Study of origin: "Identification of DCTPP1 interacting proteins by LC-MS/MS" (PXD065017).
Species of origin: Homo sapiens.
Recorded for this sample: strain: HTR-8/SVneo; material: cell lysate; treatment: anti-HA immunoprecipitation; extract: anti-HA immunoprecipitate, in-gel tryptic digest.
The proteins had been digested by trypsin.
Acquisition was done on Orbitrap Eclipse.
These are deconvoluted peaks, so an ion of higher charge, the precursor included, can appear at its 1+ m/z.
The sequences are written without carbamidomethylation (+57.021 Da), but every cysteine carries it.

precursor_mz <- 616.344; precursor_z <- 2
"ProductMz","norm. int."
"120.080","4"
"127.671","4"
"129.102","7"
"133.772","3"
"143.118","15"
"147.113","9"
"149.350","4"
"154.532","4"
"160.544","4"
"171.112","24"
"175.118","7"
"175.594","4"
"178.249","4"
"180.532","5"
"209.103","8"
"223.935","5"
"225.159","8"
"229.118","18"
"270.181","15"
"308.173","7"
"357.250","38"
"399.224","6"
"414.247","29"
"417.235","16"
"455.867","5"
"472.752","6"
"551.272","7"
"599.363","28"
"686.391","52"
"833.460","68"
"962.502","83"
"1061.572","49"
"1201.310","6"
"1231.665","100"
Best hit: GIVEFSGKPAAR
P(correct): 0.99
Alternative assignments: none found
Modifications: none
Molecular formula: C55H90N16O16
Matched intensity: 65%
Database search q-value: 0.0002
Source protein: Non-POU domain-containing octamer-binding protein (NONO, Q15233)
Protein's organism: Homo sapiens
Neutral mass: 1230.673 Da
Order not fixed by the main ion series: G1-I2, G7-K8, P9-A11
Fragment matches:
175.118 y1
414.247 y4
599.363 y6
686.391 y7
833.460 y8
417.235 y8(2+)
962.502 y9
1061.572 y10
171.112 b2
270.181 b3
399.224 b4
472.752 y9-18(2+)
143.118 a2
229.118 int. VE
120.080 imm F